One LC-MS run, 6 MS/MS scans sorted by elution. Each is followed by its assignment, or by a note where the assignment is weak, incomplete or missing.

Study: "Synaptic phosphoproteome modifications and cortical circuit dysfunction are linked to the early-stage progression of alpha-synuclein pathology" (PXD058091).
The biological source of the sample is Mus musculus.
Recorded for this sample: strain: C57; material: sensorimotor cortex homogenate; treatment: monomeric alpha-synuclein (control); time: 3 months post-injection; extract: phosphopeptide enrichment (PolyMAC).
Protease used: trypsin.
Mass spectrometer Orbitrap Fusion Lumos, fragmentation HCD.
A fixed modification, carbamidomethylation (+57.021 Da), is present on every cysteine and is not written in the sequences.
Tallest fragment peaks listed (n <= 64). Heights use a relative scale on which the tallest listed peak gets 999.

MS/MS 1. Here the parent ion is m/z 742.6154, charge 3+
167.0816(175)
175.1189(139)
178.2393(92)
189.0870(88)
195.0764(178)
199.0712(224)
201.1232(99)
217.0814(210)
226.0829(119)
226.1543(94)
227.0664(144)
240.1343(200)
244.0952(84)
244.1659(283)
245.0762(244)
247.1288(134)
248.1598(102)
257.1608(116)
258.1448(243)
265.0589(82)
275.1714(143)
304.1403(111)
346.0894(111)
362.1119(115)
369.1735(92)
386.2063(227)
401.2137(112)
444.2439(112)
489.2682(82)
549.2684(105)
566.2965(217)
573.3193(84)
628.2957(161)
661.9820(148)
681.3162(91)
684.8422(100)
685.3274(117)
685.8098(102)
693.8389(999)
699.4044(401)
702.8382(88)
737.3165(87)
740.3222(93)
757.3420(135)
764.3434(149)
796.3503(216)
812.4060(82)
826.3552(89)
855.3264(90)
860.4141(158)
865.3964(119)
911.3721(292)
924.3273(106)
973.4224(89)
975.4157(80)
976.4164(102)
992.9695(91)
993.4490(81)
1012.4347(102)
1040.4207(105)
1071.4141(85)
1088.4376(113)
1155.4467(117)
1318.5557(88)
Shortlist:
1. KSLDS(ph)DESEDEDDDYQQK, 90%
2. KS(ph)LDSDESEDEDDDYQQK, 5%
The doubt is over which residue is modified.
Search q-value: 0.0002 | Measured neutral mass: 2224.824 Da | Residues the ladder does not order: K1-D4, S5-E7, S8-E9, Y15-Q16, Q17-K18
Annotation (top candidate): 257.1608 y2-H2O, 258.1448 y2-NH3, 275.1714 y2, 346.0894 int DDD, 386.2063 y3-NH3, 444.2439 b4, 549.2684 y4-NH3, 566.2965 y4, 628.2957 b6-H3PO4, 681.3162 y5, 757.3420 b7-H3PO4, 796.3503 y6, 855.3264 b7, 911.3721 y7, 924.3273 b8-H2O, 973.4224 b9-H3PO4, 1040.4207 y8, 1088.4376 b10-H3PO4, 1155.4467 y9

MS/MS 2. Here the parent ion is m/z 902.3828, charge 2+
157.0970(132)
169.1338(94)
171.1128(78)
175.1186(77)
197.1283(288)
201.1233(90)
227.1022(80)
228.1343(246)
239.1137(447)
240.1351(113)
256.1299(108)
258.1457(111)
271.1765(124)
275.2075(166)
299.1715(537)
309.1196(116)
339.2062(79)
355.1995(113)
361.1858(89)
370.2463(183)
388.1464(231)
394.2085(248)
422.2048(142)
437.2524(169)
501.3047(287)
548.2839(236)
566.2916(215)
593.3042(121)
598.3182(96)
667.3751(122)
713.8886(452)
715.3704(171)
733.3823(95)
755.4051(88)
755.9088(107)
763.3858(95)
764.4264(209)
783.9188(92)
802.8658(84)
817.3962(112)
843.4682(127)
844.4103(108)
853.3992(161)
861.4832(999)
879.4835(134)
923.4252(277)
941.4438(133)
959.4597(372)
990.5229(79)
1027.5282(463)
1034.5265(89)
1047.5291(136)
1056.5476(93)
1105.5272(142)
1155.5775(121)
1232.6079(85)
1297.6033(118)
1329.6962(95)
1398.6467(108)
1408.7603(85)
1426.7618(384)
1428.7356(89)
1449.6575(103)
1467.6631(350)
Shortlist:
1. THS(ph)TSSSIGSGESPFSR, 75%
2. THSTSSS(ph)IGSGESPFSR, 10%
3. THST(ph)SSSIGSGESPFSR, 5%
The doubt is over which residue is modified.
Measured neutral mass: 1802.751 Da
Annotation (top candidate): 175.1186 y1, 239.1137 b2, 593.3042 y5, 802.8658 y16-H3PO4 2+, 853.3992 precursor-H3PO4 2+, 923.4252 y9, 1105.5272 y11-H2O, 1297.6033 y13, 1398.6467 y14, 1467.6631 y15-H3PO4

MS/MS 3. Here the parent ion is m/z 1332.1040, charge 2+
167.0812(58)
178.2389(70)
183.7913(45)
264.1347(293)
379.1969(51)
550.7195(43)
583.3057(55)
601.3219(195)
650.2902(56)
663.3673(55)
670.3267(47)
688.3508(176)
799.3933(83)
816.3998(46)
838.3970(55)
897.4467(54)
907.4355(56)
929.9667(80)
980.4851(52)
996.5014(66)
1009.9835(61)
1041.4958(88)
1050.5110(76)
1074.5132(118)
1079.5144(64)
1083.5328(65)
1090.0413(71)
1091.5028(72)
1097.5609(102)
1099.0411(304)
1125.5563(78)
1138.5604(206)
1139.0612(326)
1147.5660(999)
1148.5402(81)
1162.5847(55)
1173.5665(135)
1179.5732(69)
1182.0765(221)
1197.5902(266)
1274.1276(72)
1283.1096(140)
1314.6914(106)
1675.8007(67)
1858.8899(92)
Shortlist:
1. MAS(ph)PPPSGPPSAAHTPFHQSPVEEK, 85%
Measured neutral mass: 2662.193 Da | Residues the ladder does not order: M1-S3, P6-G8, P9-T15, P16-H18, P21-K25
Annotation: 379.1969 int PPPS, 583.3057 y5-H2O, 601.3219 y5, 650.2902 b7-H3PO4, 688.3508 y6, 799.3933 y7-NH3, 816.3998 y7, 929.9667 y17 2+, 1041.4958 y20-H2O 2+, 1050.5110 y20 2+, 1090.0413 y21-H2O 2+, 1099.0411 y21 2+, 1138.5604 y22-H2O 2+, 1139.0612 y22-NH3 2+, 1147.5660 y22 2+, 1179.5732 y10-H2O, 1182.0765 y23-H3PO4 2+, 1197.5902 y10, 1283.1096 precursor-H3PO4 2+, 1858.8899 y17

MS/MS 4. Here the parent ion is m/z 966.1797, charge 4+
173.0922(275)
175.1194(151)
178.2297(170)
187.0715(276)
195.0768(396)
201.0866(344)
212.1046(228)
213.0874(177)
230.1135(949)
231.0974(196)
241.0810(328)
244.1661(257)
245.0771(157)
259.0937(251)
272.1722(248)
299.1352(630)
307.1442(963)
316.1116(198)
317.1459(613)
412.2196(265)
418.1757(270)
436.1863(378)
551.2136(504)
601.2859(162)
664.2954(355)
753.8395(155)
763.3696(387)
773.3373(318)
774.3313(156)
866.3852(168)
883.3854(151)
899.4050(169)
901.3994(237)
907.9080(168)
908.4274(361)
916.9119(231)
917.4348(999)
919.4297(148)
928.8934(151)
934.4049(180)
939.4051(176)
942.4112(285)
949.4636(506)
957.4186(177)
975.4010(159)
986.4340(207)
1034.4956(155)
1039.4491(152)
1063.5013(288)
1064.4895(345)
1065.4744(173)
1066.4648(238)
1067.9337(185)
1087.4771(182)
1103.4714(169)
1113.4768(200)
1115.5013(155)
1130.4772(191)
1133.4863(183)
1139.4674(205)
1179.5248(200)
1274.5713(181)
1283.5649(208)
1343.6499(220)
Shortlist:
1. TQSIYDDKNHRESNS(ph)NQCVYAAHNSVVIDECK, 40%
2. TQSIYDDKNHRES(ph)NSNQCVYAAHNSVVIDECK, 40%
3. TQSIYDDKNHRESNSNQCVY(ph)AAHNSVVIDECK, 5%
The doubt is over which residue is modified.
Measured neutral mass: 3860.690 Da
Annotation (top candidate): 212.1046 b2-H2O, 213.0874 b2-NH3, 230.1135 b2, 299.1352 b3-H2O, 307.1442 y2, 317.1459 b3, 412.2196 b4-H2O, 418.1757 y3-H2O, 436.1863 y3, 551.2136 y4, 664.2954 y5, 763.3696 y6, 934.4049 b8-NH3, 949.4636 y8, 1063.5013 y9, 1065.4744 b9, 1087.4771 y18 2+

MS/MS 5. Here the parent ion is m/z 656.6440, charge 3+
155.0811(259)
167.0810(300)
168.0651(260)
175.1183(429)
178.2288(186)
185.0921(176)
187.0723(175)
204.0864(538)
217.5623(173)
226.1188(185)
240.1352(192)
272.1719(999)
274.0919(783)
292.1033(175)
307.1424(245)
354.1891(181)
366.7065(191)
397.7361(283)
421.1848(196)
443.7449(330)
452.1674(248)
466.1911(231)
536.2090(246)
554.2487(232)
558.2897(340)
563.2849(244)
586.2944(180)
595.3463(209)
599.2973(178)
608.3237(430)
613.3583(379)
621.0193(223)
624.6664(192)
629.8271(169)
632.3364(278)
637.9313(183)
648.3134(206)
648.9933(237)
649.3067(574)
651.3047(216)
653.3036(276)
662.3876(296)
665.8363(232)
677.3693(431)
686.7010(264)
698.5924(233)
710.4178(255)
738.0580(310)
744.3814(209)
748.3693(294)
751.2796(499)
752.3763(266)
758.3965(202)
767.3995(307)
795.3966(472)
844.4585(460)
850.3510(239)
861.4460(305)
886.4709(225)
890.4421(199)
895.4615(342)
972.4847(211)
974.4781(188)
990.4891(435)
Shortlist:
1. NRT(ph)PSDVKELVLDNCK, 85%
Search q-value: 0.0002 | Measured neutral mass: 1966.910 Da | Residues the ladder does not order: N1-T3, P4-D6, C15-K16
Annotation: 307.1424 y2, 354.1891 b3-H3PO4, 421.1848 y3, 452.1674 b3, 536.2090 y4, 554.2487 b9 2+, 649.3067 y5, 651.3047 b11-H2O 2+, 653.3036 b6-H3PO4, 748.3693 y6, 751.2796 b6, 752.3763 b7-H3PO4, 850.3510 b7, 861.4460 y7, 972.4847 y8-H2O, 990.4891 y8

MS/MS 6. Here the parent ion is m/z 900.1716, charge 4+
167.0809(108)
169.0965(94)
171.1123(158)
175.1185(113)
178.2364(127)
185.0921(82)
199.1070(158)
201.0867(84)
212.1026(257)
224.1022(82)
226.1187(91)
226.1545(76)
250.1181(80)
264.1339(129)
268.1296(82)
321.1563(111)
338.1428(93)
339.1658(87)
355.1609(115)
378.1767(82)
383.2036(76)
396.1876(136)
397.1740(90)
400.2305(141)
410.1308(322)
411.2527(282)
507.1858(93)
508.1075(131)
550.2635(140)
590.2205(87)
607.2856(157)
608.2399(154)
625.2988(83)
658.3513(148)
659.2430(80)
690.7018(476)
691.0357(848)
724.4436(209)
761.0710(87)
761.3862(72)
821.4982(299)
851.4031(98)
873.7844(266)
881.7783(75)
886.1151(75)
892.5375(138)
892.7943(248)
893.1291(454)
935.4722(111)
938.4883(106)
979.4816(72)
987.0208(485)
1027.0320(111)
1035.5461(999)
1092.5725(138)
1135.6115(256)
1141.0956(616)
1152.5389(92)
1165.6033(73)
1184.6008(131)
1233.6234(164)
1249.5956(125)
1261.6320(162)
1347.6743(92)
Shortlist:
1. (pyro)-QNS(ph)DPTSEGPGPSPNPPSWVRPDNEAPPKVPQR, 95%
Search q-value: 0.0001 | Measured neutral mass: 3596.657 Da | Residues the ladder does not order: Q1-D4, P5-E8, G11-P12, S18-D23, N24-E25, P28-V30, P31-Q32
Annotation: 167.0809 int PS-H2O, 169.0965 int AP, 171.1123 int PT-CO, 175.1185 y1, 185.0921 int PS, 199.1070 int PT, 201.0867 int EA, 212.1026 int PN, 226.1187 int PQ, 226.1545 int PK, 339.1658 int PGPS, 383.2036 y3-NH3, 396.1876 int PSPN, 400.2305 y3, 410.1308 b4-H3PO4, 411.2527 y7 2+, 507.1858 b5-H3PO4, 508.1075 b4, 550.2635 int PGPSPN, 608.2399 b6-H3PO4, 658.3513 y17 3+, 690.7018 y18 3+, 691.0357 y18 3+ isotope, 724.4436 y6, 761.0710 y20 3+, 821.4982 y7, 873.7844 y24 3+, 892.5375 y8, 892.7943 y25 3+, 893.1291 y25 3+ isotope, 938.4883 y16 2+, 987.0208 y17 2+, 1027.0320 y18-NH3 2+, 1035.5461 y18 2+, 1092.5725 y19 2+, 1135.6115 y10, 1141.0956 y20 2+, 1184.6008 y21 2+, 1233.6234 y11-NH3, 1261.6320 y23 2+